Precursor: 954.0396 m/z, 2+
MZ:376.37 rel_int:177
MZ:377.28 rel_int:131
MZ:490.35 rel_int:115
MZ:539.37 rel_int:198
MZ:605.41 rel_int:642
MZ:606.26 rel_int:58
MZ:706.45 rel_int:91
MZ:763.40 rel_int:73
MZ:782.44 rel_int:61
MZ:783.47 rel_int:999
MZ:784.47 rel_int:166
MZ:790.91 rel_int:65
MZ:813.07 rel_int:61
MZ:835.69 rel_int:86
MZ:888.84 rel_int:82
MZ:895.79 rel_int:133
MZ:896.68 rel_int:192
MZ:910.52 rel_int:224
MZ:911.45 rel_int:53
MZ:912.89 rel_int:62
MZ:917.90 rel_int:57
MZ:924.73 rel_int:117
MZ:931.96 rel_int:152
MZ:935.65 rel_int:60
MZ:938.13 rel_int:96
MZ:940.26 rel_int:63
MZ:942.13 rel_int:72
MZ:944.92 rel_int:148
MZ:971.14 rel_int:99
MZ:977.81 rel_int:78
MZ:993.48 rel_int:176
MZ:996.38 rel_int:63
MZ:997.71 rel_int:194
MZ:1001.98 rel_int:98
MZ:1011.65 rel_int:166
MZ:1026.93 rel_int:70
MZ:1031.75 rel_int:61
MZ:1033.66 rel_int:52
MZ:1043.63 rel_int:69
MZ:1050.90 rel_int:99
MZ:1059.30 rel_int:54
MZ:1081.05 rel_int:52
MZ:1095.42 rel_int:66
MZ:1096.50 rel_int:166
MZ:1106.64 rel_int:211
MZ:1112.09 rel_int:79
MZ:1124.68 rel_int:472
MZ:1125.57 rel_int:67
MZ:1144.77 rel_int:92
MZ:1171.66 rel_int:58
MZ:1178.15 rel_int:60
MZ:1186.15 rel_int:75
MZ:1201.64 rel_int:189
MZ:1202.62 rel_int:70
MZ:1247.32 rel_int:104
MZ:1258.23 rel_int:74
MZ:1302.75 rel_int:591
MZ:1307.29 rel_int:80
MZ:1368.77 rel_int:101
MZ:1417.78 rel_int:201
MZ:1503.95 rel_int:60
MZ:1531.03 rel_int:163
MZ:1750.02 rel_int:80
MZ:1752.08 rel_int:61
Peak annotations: y(1) +K(+229.16) = 376.37, y(2) +Y = 539.37, y(4) +PF = 783.47, y(5) +L = 896.68, y(6) +T = 997.71, y(7) +F = 1144.77, y(8) +G = 1201.64, y(9) +T = 1302.75, y(10) +D = 1417.78, y(11) +I = 1531.03, b(1) +(+229.16)-F = 377.28, b(2) +I = 490.35, b(3) +D = 605.41, b(4) +T = 706.45, b(5) +G = 763.40, b(6) +F = 910.52, b(7) +T = 1011.65, b(8) +L = 1124.68, b(10) +PF = 1368.77, b(7)-H2O = 993.48, b(8)-H2O = 1106.64, precursor-H2O^2+ = 944.92, b(3) iso1 = 606.26, y(4) iso1 = 784.47, b(6) iso1 = 911.45, b(8) iso1 = 1125.57, y(8) iso1 = 1202.62
Call: (+229.16)-FIDTGFTLPFYK(+229.16)
Estimated confidence: 0.99
Modified residues: a TMT 6/10/11-plex tag on the N-terminus and a TMT 6/10/11-plex tag on K12; Molecular formula: C89[13C]8H141N15[15N]2O22; Share of listed intensity explained: 67%; Cleavages seen: 10 of 11; Protein match: NEDD4-like E3 ubiquitin-protein ligase WWP2 (WWP2, O00308); Location: 621-632; Taxon: Homo sapiens

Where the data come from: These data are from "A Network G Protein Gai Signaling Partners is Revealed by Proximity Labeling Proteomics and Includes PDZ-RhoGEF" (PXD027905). Species of origin: Homo sapiens. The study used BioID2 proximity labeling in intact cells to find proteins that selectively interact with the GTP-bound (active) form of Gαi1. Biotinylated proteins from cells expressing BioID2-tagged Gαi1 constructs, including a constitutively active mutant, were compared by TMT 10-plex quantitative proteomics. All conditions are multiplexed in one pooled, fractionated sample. Digested with trypsin. Acquisition: CID on Orbitrap Fusion. The fragment scans are low resolution (about ±0.5 m/z).